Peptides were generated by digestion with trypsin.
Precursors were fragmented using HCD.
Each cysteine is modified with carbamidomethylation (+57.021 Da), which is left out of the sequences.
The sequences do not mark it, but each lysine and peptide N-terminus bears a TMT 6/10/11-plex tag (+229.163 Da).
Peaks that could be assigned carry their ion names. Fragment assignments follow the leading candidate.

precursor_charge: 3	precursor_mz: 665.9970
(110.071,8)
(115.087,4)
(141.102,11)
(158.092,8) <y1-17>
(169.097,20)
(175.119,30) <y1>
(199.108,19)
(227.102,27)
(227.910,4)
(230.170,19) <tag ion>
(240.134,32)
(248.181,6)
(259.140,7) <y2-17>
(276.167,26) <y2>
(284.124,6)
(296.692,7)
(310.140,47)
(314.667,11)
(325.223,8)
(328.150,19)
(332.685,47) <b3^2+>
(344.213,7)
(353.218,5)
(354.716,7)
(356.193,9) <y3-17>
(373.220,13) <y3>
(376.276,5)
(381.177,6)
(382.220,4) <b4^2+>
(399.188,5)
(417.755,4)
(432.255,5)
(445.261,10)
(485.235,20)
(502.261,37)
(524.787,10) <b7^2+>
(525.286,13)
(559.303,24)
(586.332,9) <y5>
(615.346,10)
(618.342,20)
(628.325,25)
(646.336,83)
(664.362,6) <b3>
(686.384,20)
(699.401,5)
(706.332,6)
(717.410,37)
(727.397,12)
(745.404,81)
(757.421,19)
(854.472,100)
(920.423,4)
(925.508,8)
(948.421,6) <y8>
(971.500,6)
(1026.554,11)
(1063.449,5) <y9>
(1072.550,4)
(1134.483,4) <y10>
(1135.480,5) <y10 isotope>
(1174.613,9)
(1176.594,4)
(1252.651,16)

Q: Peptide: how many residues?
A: A total of 15 residues.

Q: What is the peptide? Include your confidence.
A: RYDVVADCSDNVPTR
Conf.: secure, 99%
Other candidates: -